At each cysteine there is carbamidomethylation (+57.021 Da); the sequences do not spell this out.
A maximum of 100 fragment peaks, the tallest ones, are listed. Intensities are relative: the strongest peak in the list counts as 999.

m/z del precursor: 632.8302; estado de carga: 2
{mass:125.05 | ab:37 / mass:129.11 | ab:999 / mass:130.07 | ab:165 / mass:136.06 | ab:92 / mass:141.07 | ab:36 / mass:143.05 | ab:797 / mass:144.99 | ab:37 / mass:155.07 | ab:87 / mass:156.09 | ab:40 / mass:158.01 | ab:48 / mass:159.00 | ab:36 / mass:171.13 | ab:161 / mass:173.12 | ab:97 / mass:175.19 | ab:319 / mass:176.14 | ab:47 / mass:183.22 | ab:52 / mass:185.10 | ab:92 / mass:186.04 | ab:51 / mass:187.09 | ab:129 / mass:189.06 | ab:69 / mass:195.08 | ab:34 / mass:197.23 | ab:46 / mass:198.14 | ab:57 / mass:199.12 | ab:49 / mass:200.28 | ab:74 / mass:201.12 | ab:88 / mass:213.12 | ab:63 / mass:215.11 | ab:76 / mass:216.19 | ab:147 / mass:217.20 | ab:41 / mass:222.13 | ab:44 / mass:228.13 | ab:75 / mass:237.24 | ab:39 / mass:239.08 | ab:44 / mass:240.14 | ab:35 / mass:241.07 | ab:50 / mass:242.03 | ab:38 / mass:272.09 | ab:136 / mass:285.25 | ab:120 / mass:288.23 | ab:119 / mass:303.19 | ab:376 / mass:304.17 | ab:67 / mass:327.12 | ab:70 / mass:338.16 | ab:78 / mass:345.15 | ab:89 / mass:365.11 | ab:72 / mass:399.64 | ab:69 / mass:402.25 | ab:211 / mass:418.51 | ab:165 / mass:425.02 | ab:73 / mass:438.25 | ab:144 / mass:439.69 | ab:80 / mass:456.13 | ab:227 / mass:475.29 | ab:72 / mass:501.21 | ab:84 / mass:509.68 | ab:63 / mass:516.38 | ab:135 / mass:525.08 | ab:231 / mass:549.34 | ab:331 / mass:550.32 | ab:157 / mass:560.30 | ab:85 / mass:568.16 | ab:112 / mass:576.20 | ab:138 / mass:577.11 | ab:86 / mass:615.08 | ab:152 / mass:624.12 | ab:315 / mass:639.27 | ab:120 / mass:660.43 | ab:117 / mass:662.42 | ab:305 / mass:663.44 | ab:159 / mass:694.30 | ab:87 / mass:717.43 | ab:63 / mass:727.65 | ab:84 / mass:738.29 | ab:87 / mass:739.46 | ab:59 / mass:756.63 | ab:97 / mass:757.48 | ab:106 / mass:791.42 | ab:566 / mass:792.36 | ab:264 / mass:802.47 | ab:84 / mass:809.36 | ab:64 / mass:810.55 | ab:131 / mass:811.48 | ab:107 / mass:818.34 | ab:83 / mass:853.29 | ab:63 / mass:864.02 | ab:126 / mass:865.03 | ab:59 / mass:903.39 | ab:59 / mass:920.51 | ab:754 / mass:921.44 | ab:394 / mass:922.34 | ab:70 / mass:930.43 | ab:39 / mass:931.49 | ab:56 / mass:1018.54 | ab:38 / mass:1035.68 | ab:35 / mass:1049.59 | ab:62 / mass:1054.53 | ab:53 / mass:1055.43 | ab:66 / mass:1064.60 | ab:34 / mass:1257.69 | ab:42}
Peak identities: 175.19 y1; 288.23 y2; 402.25 y3; 549.34 y4; 662.42 y5; 791.42 y6; 920.51 y7; 525.08 y8++; 345.15 b3; 158.01 y1-NH3; 903.39 y7-NH3; 327.12 b3-H2O; 456.13 b4-H2O; 189.06 a2; 624.12 prec-H2O++; 550.32 y4 iso1; 663.44 y5 iso1; 792.36 y6 iso1; 921.44 y7 iso1
Call: ESKEELFNLR
Confidence: 0.99
PTMs: none; Molecular formula: C55H89N15O19; Monoisotopic mass: 1263.6459 Da; Explained intensity: 36%; Bond coverage: 8 of 9; Protein: Large ribosomal subunit protein uL29 (rpmC, A0QSD9); Order not shown by the fragments: E1-S2

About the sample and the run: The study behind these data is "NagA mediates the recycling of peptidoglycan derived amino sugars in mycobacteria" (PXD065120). Taxon: Mycolicibacterium smegmatis. Sample details: material: whole cells; medium: Middlebrook 7H9; time: mid-exponential phase (OD600 0.8); genotype: nagA deletion mutant. enzyme=trypsin. The data come from Orbitrap Fusion. The fragment scans are low resolution (about ±0.5 m/z).